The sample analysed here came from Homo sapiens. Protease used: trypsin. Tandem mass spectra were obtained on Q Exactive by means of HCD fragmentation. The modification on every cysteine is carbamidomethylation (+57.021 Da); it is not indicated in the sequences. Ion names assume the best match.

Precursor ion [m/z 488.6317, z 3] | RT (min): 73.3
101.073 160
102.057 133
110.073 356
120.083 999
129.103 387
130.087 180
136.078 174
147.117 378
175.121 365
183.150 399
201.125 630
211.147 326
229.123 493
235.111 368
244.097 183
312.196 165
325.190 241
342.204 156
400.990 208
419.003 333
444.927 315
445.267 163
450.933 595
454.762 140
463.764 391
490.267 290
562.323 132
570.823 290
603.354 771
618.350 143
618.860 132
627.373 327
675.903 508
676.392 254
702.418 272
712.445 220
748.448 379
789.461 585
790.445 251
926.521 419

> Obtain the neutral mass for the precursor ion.
Applying (m/z − 1.00728) × 3 yields 1462.873 Da.

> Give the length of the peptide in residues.
It contains 13 residues.

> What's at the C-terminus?
R, arginine.

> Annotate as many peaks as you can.
y1+ 175.12, y5+ 603.35, y6+ 702.42, y7+ 789.46, y8+ 926.52, y8++ 463.76, y10++ 570.82, y11++ 627.37, y12++ 675.90, y12+++ 450.93, b2+ 211.15, y8-H2O++ 454.76, y10-NH3++ 562.32, y11-NH3++ 618.86, a2+ 183.15, internal PLT 312.20, E immonium 102.06, H immonium 110.07

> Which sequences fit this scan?
  IPLTLHSVSELVR - almost certain, 99%